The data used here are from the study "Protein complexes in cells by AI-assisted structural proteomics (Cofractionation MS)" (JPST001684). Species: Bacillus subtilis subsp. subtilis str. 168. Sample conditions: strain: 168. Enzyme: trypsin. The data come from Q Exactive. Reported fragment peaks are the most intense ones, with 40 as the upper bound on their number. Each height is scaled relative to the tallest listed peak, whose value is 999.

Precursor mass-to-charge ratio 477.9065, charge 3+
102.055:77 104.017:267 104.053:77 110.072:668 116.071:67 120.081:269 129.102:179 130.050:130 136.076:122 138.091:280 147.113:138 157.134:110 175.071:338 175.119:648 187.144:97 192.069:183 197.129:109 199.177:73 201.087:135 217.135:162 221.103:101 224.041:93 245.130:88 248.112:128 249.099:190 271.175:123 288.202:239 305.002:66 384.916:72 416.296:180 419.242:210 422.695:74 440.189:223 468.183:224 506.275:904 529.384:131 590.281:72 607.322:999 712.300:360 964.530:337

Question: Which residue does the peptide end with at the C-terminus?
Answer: It is arginine (R).

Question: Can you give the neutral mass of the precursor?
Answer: 1430.698 Da [(m/z − 1.00728) × 3].

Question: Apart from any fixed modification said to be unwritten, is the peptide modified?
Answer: None to report.

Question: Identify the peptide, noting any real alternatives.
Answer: DSQHPFITSMLR (0.99)

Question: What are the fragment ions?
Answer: 175.119 (y1+), 288.202 (y2+), 419.242 (y3+), 506.275 (y4+), 607.322 (y5+), 964.530 (y8+), 468.183 (b4+), 712.300 (b6+), 271.175 (y2-NH3+), 245.130 (y4-NH3++), 175.071 (a2+), 440.189 (a4+), 104.053 (immonium M), 110.072 (immonium H), 120.081 (immonium F)

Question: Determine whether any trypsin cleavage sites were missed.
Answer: No site was missed.